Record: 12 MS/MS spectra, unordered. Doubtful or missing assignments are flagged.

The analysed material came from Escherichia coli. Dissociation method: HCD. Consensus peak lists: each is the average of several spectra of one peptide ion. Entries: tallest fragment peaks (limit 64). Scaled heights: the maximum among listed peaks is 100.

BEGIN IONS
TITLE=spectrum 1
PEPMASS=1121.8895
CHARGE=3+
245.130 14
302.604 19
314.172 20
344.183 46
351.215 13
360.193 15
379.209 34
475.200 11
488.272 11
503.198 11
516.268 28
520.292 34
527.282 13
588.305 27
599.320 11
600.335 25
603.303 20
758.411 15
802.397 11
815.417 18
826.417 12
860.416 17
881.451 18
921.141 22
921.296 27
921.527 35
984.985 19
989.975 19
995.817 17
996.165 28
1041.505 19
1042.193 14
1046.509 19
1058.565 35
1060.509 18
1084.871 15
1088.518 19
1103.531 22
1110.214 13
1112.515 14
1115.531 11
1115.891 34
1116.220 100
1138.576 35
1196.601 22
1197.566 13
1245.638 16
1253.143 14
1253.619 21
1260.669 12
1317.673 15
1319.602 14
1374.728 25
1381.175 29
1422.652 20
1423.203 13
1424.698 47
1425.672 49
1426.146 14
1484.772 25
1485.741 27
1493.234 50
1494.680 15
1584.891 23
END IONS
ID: IAGHHSQEIDAILGYEYGPVAVHRDDMITR [highly likely]
Modified residues: none
Elemental formula: C147H227N43O46S
Calculated mass: 3362.6466 Da
Source protein: Glutamate 5-kinase (proB, P0A7B5)
Residues: 338-367
Marked peaks:
245.13  internal-MI
351.22  a4
379.21  b4
488.27  a5
516.27  b5
520.29  y4
603.30  b6
815.42  y14++
860.42  b8
989.98  y17++
1041.51  y27+++
1046.51  y18++
1060.51  a10
1088.52  b10
1115.89  parent-H2O+++
1116.22  parent-NH3+++
1138.58  y20++
1196.60  y10-NH3
1381.18  y24++
1424.70  y25++
1493.23  y26++

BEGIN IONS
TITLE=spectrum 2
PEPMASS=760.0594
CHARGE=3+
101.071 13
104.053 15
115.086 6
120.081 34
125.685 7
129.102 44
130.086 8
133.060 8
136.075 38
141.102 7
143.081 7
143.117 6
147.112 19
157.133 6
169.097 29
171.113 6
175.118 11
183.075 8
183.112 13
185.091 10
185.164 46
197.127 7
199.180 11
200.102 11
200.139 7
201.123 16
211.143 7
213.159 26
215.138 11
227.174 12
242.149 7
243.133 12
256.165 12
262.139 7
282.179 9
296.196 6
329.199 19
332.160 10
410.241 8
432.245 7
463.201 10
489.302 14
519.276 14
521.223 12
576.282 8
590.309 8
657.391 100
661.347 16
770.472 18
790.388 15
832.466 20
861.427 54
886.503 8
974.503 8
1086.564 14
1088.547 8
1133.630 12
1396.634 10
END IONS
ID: IVTTPAYMLAQN[+0.9840]IAEAASGIDK [highly likely]
Modified residues: deamidation on N12
Elemental formula: C100H164N24O34S
Calculated mass: 2277.1562 Da
Source protein: Glyoxalase ElbB (elbB, P0ABU5)
Residues: 186-207
Marked peaks:
101.07  immonium Q
104.05  immonium M
129.10  y1-H2O
130.09  y1-NH3
136.08  immonium Y
147.11  y1
185.16  a2
213.16  b2
262.14  y2
296.20  b3-H2O
332.16  internal-PAY
432.25  y4
463.20  internal-PAYM
519.28  y5
576.28  internal-PAYML
590.31  y6
661.35  y7
790.39  y8
861.43  y9
974.50  y10

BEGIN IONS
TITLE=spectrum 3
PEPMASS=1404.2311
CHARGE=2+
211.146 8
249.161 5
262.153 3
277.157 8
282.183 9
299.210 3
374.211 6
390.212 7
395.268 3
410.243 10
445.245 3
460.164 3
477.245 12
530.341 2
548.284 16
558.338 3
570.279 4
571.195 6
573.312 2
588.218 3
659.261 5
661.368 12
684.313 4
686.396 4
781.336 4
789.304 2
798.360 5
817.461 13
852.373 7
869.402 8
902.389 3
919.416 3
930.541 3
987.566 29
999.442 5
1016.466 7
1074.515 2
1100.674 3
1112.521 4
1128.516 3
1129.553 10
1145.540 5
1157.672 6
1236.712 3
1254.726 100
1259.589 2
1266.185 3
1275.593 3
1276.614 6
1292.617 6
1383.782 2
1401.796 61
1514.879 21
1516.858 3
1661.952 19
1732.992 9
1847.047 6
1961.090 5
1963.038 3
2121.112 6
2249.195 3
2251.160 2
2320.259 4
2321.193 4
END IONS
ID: IYPIAQC[+57.0215]N[+0.9840]NAFIFPGIGLGVIASGASR [highly likely]; or IYPIAQC[+57.0215]NN[+0.9840]AFIFPGIGLGVIASGASR [less likely]
The fragments leave the site open.
Modified residues: carbamidomethylation on C7 and deamidation on N8
Elemental formula: C128H199N33O36S
Calculated mass: 2806.4476 Da
Source protein: NAD-dependent malic enzyme (maeA, P26616)
Residues: 455-481
Marked peaks for the leading candidate:
211.15  internal-PI
249.16  a2
262.15  y2
277.16  b2
282.18  internal-PIA
374.21  b3
390.21  y4
410.24  internal-PIAQ
445.25  internal-YPIA
477.25  y5
530.34  a5
548.28  y6
558.34  b5
570.28  internal-PIAQC[+57.0215]
661.37  y7
686.40  b6
817.46  y9
930.54  y10
987.57  y11
1128.52  b10-H2O
1157.67  y13
1236.71  y14-H2O
1254.73  y14
1275.59  b11-H2O
1383.78  y15-H2O
1401.80  y15
1514.88  y16
1661.95  y17
1732.99  y18
1847.05  y19
2321.19  y23

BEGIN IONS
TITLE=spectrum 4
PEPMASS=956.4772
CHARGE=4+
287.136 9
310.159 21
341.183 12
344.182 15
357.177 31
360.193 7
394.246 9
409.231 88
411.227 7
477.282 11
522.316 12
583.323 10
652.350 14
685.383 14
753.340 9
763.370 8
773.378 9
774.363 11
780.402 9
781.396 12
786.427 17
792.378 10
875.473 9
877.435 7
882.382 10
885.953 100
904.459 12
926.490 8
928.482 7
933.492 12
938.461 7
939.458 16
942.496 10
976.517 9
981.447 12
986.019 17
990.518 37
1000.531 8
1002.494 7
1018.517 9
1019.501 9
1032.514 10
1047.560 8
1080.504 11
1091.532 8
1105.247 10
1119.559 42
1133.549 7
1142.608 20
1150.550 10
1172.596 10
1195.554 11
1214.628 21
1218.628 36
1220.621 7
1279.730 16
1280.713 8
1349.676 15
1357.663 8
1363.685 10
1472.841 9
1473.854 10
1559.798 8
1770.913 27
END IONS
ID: INEVYTALNMIDYGLDNLPGGPLMVEGFTYIPHR [highly likely]
Modified residues: none
Elemental formula: C174H264N42O51S2
Calculated mass: 3821.8797 Da
Source protein: Formate hydrogenlyase subunit 5 (hycE, P16431)
Residues: 435-468
Marked peaks:
357.18  b3
409.23  y3
522.32  y4
685.38  y5
773.38  b7-H2O
774.36  b7-NH3
780.40  y13++
786.43  y6
877.44  y16-NH3++
885.95  y16++
933.49  y7
942.50  y17++
990.52  y8
1018.52  b9
1119.56  y9
1218.63  y10
1349.68  y11
1559.80  y13
1770.91  y16

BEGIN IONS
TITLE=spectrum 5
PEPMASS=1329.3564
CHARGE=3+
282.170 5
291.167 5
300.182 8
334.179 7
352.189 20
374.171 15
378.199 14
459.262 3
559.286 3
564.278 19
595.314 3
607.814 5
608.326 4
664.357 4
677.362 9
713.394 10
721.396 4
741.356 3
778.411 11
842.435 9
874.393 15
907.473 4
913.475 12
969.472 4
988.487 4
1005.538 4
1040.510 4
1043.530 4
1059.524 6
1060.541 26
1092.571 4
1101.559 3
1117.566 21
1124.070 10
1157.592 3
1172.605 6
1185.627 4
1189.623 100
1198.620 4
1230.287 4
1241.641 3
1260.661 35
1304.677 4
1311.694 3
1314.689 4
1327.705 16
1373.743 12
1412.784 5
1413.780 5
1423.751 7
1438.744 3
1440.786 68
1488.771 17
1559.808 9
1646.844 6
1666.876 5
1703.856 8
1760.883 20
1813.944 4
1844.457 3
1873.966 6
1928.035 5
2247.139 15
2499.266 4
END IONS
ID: KASQNAIEAFGPLLPEFLGGSADLAPSNLTLWSGSKAIN[+0.9840] [highly likely]
Modified residues: deamidation on N39
Elemental formula: C180H281N45O57
Calculated mass: 3985.0473 Da
Source protein: Transketolase 1 (tktA, P27302)
Residues: 359-397
Marked peaks:
374.17  internal-PEF
559.29  b11++
607.81  b12++
608.33  b12++ isotope
664.36  b13++
713.39  b7
842.44  b8
907.47  b17++
913.48  b9
1043.53  b10-NH3
1060.54  b10
1117.57  b11
1157.59  b23++
1304.68  y12
1327.71  b13
1412.78  a14
1413.78  a14 isotope
1423.75  b14-NH3
1440.79  b14
1488.77  y14
1559.81  y15
1646.84  b32-NH3++
1666.88  b16
1813.94  b17

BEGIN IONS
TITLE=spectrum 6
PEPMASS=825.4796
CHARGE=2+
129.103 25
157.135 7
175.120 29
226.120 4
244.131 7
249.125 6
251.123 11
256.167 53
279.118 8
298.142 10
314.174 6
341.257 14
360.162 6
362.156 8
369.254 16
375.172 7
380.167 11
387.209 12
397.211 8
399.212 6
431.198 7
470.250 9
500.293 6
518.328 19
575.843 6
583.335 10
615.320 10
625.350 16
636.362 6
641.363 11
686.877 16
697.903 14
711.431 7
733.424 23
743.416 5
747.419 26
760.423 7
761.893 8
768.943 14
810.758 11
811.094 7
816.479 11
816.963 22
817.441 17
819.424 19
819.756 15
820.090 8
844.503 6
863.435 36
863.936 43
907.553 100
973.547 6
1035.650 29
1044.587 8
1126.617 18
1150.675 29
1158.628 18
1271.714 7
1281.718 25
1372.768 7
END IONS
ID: IAALMDKPVKLASHR [almost certain]
Modified residues: none
Elemental formula: C73H128N22O19S
Calculated mass: 1648.9447 Da
Source protein: Uridine phosphorylase (udp, P12758)
Residues: 34-48
Marked peaks:
157.14  a2
175.12  y1
244.13  internal-DK
256.17  b3
341.26  a4
360.16  internal-LMD
369.25  b4
375.17  internal-MDK
387.21  internal-AALM
399.21  y3
431.20  internal-ALMD
470.25  y4
500.29  b5
518.33  y9++
575.84  y10++
583.34  y5
615.32  b6
641.36  y11++
697.90  y12++
711.43  y6
733.42  y13++
743.42  b7
760.42  y14-NH3++
768.94  y14++
816.48  parent-H2O++
907.55  y8
1035.65  y9
1150.68  y10
1281.72  y11

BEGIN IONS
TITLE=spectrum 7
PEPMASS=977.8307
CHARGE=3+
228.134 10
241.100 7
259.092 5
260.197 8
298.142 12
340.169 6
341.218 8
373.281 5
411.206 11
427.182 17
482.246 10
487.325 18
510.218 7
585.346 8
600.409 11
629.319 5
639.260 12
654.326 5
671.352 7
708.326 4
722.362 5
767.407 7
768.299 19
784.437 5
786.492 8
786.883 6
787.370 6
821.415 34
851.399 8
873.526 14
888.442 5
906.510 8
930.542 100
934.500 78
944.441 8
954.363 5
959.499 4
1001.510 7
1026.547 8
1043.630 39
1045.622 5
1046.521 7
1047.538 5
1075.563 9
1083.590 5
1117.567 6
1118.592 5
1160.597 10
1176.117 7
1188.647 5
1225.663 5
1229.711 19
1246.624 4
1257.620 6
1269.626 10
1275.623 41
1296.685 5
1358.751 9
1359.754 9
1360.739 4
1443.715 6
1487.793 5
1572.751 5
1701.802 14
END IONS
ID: INILDHDIPEDPAEEWLGSWIN[+0.9840]LLK [about even]; or IN[+0.9840]ILDHDIPEDPAEEWLGSWINLLK [about even]
The fragments leave the site open.
Marked peaks for the leading candidate:
228.13  b2
260.20  y2
298.14  internal-PAE
341.22  b3
373.28  y3
411.21  b7++
427.18  internal-PAEE
510.22  internal-PEDPA
639.26  internal-PEDPAE
722.36  b13++
786.88  b14++
821.42  b7
851.40  b15++
906.51  a8
934.50  b8
944.44  b16++
1047.54  y18-NH3++
1160.60  b10
1257.62  b11-H2O
1275.62  b11
1443.72  b13
1572.75  b14
1701.80  b15

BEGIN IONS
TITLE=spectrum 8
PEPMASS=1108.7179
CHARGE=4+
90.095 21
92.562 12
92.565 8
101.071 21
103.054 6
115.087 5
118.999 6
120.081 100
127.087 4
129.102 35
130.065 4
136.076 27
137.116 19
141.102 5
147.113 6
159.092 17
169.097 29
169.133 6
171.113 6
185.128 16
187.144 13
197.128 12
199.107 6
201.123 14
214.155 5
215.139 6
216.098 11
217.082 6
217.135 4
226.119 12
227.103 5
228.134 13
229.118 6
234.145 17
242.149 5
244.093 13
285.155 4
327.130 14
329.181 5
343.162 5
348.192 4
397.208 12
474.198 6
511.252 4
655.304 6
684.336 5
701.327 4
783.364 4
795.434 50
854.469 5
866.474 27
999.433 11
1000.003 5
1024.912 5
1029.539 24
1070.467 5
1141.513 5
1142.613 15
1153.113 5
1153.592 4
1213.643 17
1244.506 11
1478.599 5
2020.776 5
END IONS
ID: KDGEHQTVM[+15.9949]M[+15.9949]GWTGDNGDPDNFFATLFSC[+57.0215]AASEQGSNYSK [about even]
Marked peaks:
101.07  immonium Q
120.08  immonium F
129.10  y1-H2O
136.08  immonium Y
147.11  y1
159.09  immonium W
199.11  y3++
226.12  b2-H2O
227.10  b2-NH3
234.15  y2
327.13  internal-PDN
329.18  internal-QTV
348.19  internal-LFS
397.21  y3
474.20  internal-PDNF
511.25  y4
655.30  y6
783.36  y7
999.43  y9
1070.47  y10
1141.51  y11

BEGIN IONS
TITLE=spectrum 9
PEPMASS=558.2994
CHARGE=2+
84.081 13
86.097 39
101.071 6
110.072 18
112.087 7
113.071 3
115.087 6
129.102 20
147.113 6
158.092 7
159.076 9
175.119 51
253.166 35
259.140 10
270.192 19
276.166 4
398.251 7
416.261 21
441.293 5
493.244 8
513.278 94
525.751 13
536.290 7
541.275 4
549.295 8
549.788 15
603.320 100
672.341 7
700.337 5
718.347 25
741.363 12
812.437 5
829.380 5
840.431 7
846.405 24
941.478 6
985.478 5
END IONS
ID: IRQN[+0.9840]GGNVTR [almost certain]
Modified residues: deamidation on N4
Elemental formula: C44H78N18O16
Calculated mass: 1114.5843 Da
Source protein: Lactoylglutathione lyase (gloA, P0AC81)
Residues: 89-98
Marked peaks:
86.10  immonium L/I
101.07  immonium Q
112.09  immonium R-NH3
158.09  y1-NH3
175.12  y1
253.17  b2-NH3
259.14  y2-NH3
270.19  b2
276.17  y2
398.25  b3
493.24  y9-NH3++
513.28  b4
549.30  parent-H2O++
549.79  parent-NH3++
603.32  y6
700.34  y7-H2O
718.35  y7
741.36  b7
812.44  a8
829.38  y8-NH3
840.43  b8
846.41  y8
941.48  b9
985.48  y9-NH3

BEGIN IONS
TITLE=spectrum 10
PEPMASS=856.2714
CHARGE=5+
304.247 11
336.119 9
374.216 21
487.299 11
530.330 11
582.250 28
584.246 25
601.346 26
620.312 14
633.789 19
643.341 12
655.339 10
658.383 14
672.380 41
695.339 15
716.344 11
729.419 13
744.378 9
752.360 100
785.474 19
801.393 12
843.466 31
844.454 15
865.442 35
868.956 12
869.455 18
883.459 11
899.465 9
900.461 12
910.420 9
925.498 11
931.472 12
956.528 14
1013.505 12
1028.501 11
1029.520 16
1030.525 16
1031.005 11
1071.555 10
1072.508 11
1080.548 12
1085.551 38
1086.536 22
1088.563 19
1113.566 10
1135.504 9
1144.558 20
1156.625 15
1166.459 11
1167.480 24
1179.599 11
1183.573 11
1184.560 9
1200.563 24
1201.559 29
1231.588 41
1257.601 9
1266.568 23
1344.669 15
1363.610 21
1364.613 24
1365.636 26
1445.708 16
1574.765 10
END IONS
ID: IVELNIKDN[+0.9840]QLVN[+0.9840]AGDLLLTIDKTPFQIAELNAQAQLAK [less likely]; or IVELN[+0.9840]IKDNQLVN[+0.9840]AGDLLLTIDKTPFQIAELNAQAQLAK [less likely]; or IVELN[+0.9840]IKDN[+0.9840]QLVNAGDLLLTIDKTPFQIAELNAQAQLAK [less likely]
The fragments leave the site open.
Marked peaks for the leading candidate:
530.33  y5
658.38  y6
729.42  y7
843.47  y8
956.53  y9
1156.63  y11

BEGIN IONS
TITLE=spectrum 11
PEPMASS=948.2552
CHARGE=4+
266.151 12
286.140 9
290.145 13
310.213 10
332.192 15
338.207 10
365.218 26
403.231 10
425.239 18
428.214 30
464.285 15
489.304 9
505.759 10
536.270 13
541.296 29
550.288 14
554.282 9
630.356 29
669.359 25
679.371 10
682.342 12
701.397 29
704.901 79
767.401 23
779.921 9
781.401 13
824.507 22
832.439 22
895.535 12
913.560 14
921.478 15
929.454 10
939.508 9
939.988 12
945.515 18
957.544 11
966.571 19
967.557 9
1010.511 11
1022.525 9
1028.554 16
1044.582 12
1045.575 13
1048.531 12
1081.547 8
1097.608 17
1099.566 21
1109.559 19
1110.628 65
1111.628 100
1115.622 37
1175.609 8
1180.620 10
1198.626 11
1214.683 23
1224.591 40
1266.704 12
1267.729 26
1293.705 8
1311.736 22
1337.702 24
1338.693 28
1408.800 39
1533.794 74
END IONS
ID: IVRNELVAAM[+15.9949]GEENQTLNLAAQPPAVVLMAGLQGAGK [highly likely]
Modified residues: oxidation on M10
Elemental formula: C163H277N47O52S2
Calculated mass: 3788.9917 Da
Source protein: Signal recognition particle protein (ffh, P0AGD7)
Residues: 77-113
Marked peaks:
266.15  internal-PPA
332.19  y4
365.22  internal-PPAV
464.29  internal-PPAVV
630.36  y7
701.40  y8
704.90  y15++
824.51  b7
832.44  y9
895.54  b8
945.52  y10
966.57  b9
1044.58  y11
1045.58  y11 isotope
1115.62  y23-H2O++
1214.68  y13
1311.74  y14
1408.80  y15

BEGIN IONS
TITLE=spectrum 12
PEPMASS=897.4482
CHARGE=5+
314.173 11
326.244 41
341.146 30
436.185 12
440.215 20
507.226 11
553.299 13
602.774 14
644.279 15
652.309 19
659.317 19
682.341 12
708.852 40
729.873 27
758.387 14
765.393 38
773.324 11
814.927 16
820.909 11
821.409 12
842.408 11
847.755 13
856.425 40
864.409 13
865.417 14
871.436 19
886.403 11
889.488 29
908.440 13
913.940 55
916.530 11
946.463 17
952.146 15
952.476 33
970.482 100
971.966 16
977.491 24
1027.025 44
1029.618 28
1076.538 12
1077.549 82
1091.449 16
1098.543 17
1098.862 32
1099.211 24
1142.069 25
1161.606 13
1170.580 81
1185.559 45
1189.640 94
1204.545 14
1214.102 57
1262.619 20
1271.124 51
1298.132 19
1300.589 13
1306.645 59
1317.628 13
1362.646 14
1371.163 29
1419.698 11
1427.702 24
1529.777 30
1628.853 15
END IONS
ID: IVILPHQDLC[+57.0215]PDGAVLEAN[+0.9840]SGETILDAALRN[+0.9840]GIEIEHAC[+57.0215]EK [almost certain]
Modified residues: carbamidomethylation on C10, deamidation on N19, deamidation on N31 and carbamidomethylation on C39
Elemental formula: C192H312N52O67S2
Calculated mass: 4482.2047 Da
Source protein: 2Fe-2S ferredoxin (fdx, P0A9R4)
Residues: 4-44
Marked peaks:
314.17  internal-LEA
326.24  b3
341.15  internal-PDGA
436.19  y3
440.22  internal-PDGAV
507.23  y4
553.30  internal-PDGAVL
644.28  y5
729.87  b13++
765.39  b14++
773.32  y6
814.93  b15++
820.91  y14++
821.41  y14++ isotope
856.43  y15++
886.40  y7
913.94  y16++
916.53  b8
970.48  y17++
1027.03  y18++
1029.62  b9
1077.55  y19++
1098.86  y31+++
1099.21  y31+++ isotope
1142.07  y20++
1170.58  y21++
1185.56  y10
1189.64  b10
1214.10  y22++
1298.13  y24-H2O++
1300.59  y11
1362.65  y25-H2O++
1529.78  b14
1628.85  b15